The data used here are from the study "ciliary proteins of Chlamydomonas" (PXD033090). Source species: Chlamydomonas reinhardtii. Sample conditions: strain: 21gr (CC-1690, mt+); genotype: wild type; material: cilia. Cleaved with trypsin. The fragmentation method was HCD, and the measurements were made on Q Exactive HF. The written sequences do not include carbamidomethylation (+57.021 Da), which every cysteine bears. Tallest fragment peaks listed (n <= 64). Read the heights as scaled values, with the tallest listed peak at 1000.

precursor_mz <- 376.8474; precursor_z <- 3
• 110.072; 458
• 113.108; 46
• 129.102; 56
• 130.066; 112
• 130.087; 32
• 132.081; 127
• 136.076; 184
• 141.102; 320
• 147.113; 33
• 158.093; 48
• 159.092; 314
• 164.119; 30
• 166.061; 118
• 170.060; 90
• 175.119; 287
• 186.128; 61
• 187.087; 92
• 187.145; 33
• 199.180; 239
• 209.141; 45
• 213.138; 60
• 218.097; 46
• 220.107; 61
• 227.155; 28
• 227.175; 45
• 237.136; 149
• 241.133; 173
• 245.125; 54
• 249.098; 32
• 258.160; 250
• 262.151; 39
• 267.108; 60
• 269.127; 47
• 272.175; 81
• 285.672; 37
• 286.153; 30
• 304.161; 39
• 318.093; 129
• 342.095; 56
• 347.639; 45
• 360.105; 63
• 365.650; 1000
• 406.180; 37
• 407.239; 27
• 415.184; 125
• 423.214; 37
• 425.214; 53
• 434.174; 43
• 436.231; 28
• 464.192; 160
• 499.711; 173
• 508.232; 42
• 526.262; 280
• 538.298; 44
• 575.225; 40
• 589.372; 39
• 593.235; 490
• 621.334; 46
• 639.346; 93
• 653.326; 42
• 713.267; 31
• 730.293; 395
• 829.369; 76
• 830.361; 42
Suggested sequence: LWVHECER (almost certain)
Modified residues: only the fixed ones | Elemental formula: C49H73N15O14S | Calculated mass: 1127.5182 Da | Error: +1.9 ppm | Matched intensity: 54% | Bond coverage: 6 of 7 | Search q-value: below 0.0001 | Observed mass: 1127.520 Da
Identified fragments:
• 110.072; 458 immonium H
• 113.108; 46 n/a
• 129.102; 56 n/a
• 130.066; 112 n/a
• 130.087; 32 n/a
• 132.081; 127 n/a
• 136.076; 184 n/a
• 141.102; 320 n/a
• 147.113; 33 n/a
• 158.093; 48 y1-NH3
• 159.092; 314 immonium W
• 164.119; 30 n/a
• 166.061; 118 n/a
• 170.060; 90 n/a
• 175.119; 287 y1
• 186.128; 61 n/a
• 187.087; 92 n/a
• 187.145; 33 n/a
• 199.180; 239 n/a
• 209.141; 45 internal VH-CO
• 213.138; 60 n/a
• 218.097; 46 n/a
• 220.107; 61 n/a
• 227.155; 28 n/a
• 227.175; 45 n/a
• 237.136; 149 internal VH
• 241.133; 173 n/a
• 245.125; 54 n/a
• 249.098; 32 internal HE-H2O
• 258.160; 250 n/a
• 262.151; 39 n/a
• 267.108; 60 internal HE
• 269.127; 47 n/a
• 272.175; 81 a2
• 285.672; 37 n/a
• 286.153; 30 y2-H2O
• 304.161; 39 y2
• 318.093; 129 n/a
• 342.095; 56 n/a
• 347.639; 45 n/a
• 360.105; 63 n/a
• 365.650; 1000 y5 2+
• 406.180; 37 y6-H2O 2+
• 407.239; 27 n/a
• 415.184; 125 y6 2+
• 423.214; 37 internal WVH
• 425.214; 53 n/a
• 434.174; 43 n/a
• 436.231; 28 n/a
• 464.192; 160 y3
• 499.711; 173 y7-NH3 2+
• 508.232; 42 n/a
• 526.262; 280 n/a
• 538.298; 44 n/a
• 575.225; 40 y4-H2O
• 589.372; 39 n/a
• 593.235; 490 y4
• 621.334; 46 n/a
• 639.346; 93 n/a
• 653.326; 42 n/a
• 713.267; 31 y5-NH3
• 730.293; 395 y5
• 829.369; 76 y6
• 830.361; 42 n/a